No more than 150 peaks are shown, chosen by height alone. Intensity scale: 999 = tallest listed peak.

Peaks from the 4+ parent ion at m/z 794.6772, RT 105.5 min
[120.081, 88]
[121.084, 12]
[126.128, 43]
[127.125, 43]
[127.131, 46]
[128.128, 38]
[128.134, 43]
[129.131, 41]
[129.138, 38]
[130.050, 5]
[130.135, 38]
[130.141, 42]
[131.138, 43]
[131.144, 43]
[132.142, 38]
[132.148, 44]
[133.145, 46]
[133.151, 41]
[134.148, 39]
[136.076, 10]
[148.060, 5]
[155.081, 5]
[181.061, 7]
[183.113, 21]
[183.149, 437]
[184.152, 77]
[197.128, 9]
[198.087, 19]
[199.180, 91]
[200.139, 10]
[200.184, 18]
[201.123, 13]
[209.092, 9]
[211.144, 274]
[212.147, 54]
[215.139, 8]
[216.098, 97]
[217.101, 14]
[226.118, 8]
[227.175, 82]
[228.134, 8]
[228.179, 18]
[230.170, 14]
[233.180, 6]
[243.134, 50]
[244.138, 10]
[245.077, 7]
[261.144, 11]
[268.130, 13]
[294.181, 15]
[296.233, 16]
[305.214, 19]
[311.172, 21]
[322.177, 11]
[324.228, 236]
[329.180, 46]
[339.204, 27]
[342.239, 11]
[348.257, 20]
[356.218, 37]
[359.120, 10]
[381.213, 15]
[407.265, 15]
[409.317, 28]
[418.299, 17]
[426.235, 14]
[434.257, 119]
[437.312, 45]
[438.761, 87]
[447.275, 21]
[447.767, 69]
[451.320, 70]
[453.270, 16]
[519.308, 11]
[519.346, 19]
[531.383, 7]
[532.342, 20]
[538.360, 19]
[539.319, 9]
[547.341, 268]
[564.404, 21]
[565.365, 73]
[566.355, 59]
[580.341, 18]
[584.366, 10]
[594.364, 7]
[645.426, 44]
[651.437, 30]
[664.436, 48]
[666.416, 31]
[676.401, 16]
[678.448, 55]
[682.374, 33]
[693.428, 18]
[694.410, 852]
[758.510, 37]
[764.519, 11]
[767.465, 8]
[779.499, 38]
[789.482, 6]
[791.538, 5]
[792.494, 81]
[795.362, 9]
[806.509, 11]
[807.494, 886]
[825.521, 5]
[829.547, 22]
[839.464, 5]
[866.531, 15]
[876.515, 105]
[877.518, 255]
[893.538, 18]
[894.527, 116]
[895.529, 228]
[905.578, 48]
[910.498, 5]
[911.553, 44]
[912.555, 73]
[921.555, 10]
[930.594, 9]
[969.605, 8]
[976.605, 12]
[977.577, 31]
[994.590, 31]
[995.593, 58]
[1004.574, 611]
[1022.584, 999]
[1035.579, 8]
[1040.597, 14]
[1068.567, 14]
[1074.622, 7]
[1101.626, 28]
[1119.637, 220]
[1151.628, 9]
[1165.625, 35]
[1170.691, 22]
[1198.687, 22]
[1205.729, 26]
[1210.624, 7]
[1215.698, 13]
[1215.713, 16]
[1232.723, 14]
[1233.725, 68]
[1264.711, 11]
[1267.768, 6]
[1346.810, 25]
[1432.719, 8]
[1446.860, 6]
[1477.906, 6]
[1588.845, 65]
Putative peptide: [TMTpro]-LFVQLAGDDMEVSATELM[Oxidation]NILNK[TMTpro]
Confidence in the match: 65%
Competing matches: [TMTpro]-LFVQLAGDDM[Oxidation]EVSATELMNILNK[TMTpro] (prob. 25%)
Peak annotations for the first candidate: 451.320 = y(1); 678.448 = y(3); 791.538 = y(4); 418.299 = b(1); 565.365 = b(2); 664.436 = b(3); 792.494 = b(4); 905.578 = b(5); 1035.579 = y(6)-NH3; 120.081 = immonium F; 305.214 = whole tag; 126.128 = reporter; 127.125 = reporter; 127.131 = reporter; 128.128 = reporter; 128.134 = reporter; 129.131 = reporter; 129.138 = reporter; 130.135 = reporter; 130.141 = reporter; 131.138 = reporter; 131.144 = reporter; 132.142 = reporter; 132.148 = reporter; 133.145 = reporter; 133.151 = reporter; 134.148 = reporter; 121.084 = immonium F 13C

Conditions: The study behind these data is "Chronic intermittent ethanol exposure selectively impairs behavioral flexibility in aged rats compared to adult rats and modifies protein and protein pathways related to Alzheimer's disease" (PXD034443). The sample was prepared from Rattus norvegicus. Proteins were subjected to digestion with trypsin. Tandem mass spectra were obtained on Q Exactive HF.